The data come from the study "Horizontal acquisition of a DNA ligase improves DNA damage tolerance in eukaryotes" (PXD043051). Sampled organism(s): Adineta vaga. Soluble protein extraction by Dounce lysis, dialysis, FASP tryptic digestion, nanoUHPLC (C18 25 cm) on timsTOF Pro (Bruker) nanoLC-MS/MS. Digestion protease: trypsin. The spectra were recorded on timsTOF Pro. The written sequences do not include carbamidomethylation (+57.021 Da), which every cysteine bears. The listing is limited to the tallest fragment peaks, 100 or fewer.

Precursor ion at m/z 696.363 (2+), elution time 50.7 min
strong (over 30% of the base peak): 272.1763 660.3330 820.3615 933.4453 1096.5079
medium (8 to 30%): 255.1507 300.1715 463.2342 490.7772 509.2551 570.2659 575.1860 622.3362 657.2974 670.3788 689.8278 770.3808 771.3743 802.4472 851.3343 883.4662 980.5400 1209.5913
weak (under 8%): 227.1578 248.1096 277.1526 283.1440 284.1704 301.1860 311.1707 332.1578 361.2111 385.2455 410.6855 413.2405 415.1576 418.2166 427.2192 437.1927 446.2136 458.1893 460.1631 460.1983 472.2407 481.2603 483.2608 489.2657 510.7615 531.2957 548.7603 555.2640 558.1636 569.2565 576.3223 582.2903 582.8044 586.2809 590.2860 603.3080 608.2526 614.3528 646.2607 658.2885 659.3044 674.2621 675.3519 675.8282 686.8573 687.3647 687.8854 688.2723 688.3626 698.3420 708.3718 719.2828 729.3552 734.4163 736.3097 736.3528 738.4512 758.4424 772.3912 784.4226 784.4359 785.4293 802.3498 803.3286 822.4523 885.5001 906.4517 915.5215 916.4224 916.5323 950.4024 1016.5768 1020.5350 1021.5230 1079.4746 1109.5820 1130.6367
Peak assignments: 481.2603: a4, 509.2551: b4, 510.7615: y8^2, 570.2659: y4, 622.3362: b5, 657.2974: y5, 770.3808: y6, 822.4523: b7, 883.4662: y7, 1020.5350: y8
Proposed sequence: [Gln->pyro-Glu]-QFIHLLSHEER
How sure: fairly confident
Monoisotopic mass: 1390.6993 Da
From protein: Methyltransferase domain-containing protein (EDS130_LOCUS30958, A0A814HW22)
Location: 130-140
Observed mass: 1390.711 Da